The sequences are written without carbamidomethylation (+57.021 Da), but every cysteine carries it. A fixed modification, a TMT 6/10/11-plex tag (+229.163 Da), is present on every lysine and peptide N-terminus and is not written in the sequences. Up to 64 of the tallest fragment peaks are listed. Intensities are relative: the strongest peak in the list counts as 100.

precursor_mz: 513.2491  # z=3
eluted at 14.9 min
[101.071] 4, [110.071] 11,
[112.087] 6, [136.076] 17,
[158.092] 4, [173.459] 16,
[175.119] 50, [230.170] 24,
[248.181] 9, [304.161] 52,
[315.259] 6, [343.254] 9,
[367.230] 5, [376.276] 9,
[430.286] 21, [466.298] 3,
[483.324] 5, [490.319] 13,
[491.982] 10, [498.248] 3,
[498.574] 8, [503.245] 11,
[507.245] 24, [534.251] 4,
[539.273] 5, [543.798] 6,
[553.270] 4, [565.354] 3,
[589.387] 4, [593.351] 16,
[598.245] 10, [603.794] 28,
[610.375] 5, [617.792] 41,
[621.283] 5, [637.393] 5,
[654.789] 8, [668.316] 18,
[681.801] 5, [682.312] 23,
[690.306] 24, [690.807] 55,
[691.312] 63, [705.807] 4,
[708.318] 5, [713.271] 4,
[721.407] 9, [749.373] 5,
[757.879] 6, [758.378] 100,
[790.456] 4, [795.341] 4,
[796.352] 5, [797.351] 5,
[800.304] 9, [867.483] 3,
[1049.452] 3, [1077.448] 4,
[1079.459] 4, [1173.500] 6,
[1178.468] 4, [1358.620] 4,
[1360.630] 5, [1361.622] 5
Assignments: nothing assigned
Putative peptide: unidentified
Precursor neutral mass: 1536.725 Da

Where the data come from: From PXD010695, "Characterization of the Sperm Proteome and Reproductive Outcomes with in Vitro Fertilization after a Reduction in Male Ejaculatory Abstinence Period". This one is from Homo sapiens. Conditions of this sample: material: sperm from semen; clinical group: normal. The peptides result from digestion with trypsin. The instrument in this experiment was Orbitrap Fusion; ions were fragmented by HCD.